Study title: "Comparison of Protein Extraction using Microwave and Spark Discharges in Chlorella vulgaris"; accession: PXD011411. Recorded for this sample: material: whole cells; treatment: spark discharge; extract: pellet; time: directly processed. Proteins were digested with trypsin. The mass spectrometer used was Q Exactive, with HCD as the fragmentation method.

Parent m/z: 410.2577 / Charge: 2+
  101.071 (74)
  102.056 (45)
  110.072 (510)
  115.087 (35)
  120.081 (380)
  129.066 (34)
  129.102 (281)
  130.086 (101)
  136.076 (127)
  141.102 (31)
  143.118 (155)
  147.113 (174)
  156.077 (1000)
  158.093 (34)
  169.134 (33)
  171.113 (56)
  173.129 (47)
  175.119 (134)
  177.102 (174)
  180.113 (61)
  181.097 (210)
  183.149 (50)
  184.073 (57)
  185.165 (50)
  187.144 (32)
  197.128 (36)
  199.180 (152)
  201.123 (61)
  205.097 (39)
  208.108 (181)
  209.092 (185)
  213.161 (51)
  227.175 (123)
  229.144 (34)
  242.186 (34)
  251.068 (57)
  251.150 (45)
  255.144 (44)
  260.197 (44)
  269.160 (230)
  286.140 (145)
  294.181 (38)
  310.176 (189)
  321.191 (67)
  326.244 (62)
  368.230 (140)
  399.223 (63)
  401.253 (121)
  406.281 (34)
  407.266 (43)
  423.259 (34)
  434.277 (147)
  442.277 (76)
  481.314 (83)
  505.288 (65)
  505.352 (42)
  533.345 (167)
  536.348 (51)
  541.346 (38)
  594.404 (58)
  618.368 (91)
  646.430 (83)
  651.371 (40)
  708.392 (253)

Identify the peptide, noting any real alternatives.
QPLIVLH
Estimated confidence: high, 99%
Other possibilities: -

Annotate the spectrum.
156.08,y1
269.16,y2
368.23,y3
481.31,y4
594.40,y5
251.15,y2-H2O
208.11,b2-H2O
209.09,b2-NH3
321.19,b3-H2O
434.28,b4-H2O
533.35,b5-H2O
646.43,b6-H2O
101.07,a1
401.25,precursor-H2O++
185.17,internal IV-CO
199.18,internal LI-CO
213.16,internal IV
227.18,internal LI
326.24,internal LIV
110.07,H immonium
Probable co-eluting peptide: LGDLLYK, 2+, precursor 411.24. Ions: y1 147.11, b2 171.11, b3 286.14, y2 310.18, b4 399.22, y3 423.26, y4 536.35, y5 651.37, y6 708.39